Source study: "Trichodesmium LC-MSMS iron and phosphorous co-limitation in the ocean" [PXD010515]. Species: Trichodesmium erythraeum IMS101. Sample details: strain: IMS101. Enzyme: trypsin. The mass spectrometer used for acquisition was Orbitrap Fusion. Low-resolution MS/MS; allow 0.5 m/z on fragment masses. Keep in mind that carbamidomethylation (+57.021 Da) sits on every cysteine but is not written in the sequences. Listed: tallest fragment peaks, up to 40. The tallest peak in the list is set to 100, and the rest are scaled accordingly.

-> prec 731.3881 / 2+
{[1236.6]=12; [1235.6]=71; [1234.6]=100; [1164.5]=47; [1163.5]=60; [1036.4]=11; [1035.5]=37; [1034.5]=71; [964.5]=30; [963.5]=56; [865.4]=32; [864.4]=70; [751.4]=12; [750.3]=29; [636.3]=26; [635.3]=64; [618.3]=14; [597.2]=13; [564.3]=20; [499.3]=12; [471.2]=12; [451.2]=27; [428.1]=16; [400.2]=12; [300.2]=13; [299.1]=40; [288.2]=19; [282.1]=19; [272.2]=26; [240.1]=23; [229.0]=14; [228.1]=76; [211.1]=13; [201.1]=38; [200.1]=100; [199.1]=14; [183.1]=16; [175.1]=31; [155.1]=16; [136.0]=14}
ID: NLAEAVNDALYLR
Probability correct: 99%
Mods: none
Chemical formula: C64H104N18O21
Matched intensity: 85%
Bonds covered: 11 of 12
From protein: ATPase associated with various cellular activities, AAA_5 (Tery_1430, Q115U8)
Residues: 44-56
Stretches of unproven order: N1-L2
Assigned peaks: 175.1: y1 | 288.2: y2 | 451.2: y3 | 564.3: y4 | 635.3: y5 | 750.3: y6 | 864.4: y7 | 963.5: y8 | 1034.5: y9 | 1163.5: y10 | 1234.6: y11 | 228.1: b2 | 299.1: b3 | 428.1: b4 | 499.3: b5 | 211.1: b2-NH3 | 282.1: b3-NH3 | 200.1: a2 | 400.2: a4 | 471.2: a5 | 618.3: y5-NH3 or y11++ | 136.0: immonium Y | 636.3: y5 isotope | 751.4: y6 isotope | 865.4: y7 isotope | 964.5: y8 isotope | 1035.5: y9 isotope | 1164.5: y10 isotope | 1235.6: y11 isotope